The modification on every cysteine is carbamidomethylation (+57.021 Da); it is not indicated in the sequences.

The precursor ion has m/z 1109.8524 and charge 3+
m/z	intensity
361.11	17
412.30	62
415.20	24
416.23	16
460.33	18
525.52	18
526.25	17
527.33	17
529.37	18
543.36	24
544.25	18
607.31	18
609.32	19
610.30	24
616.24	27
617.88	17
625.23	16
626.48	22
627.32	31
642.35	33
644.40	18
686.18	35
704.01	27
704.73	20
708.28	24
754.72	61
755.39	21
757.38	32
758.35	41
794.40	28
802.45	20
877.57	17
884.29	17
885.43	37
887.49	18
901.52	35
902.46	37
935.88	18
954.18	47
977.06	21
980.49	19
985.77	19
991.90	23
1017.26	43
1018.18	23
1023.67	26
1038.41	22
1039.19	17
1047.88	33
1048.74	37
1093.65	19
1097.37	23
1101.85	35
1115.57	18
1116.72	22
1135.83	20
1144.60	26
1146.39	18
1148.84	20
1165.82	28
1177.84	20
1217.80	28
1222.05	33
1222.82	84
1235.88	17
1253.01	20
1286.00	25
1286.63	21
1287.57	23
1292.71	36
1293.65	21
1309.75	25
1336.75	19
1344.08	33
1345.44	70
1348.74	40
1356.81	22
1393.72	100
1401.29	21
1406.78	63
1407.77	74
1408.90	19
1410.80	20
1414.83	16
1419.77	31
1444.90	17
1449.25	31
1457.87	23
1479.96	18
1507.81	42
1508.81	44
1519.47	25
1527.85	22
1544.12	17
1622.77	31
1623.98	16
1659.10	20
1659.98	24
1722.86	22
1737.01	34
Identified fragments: 901.52 -> y7, 1115.57 -> y9 +VD, 1309.75 -> y11 +GH, 1406.78 -> y12 +P, 704.01 -> y12^2, 1507.81 -> y13 +T, 1622.77 -> y14 +D, 1047.88 -> y18^2, 1097.37 -> y19^2 +V, 1222.05 -> y21^2 +SY, 1344.08 -> y24^2 +DGA, 415.20 -> b3 +MPW, 543.36 -> b4 +Q, 642.35 -> b5 +V, 757.38 -> b6 +D, 885.43 -> b8 +GA, 1287.57 -> b23^2, 1419.77 -> b25^2 +TY, 1292.71 -> y11-NH3, 526.25 -> b4-NH3, 1410.80 -> b25-H2O^2, 1293.65 -> y11-NH3+i, 1508.81 -> y13+i
ID: MPWQVDGASYVLNMIDTPGHVDFTYEVSR, probability 99%
Modified residues: none
Intensity explained: 25%
Order not shown by the fragments: M1-W3, G7-A8, S9-Y10, L12-I15, G19-H20, V21-D22, T24-Y25, E26-R29

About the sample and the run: Species: Cutibacterium granulosum DSM 20700. The digest was prepared with trypsin. Acquisition: CID on Orbitrap Fusion Lumos. The fragment scans are low resolution (about ±0.5 m/z).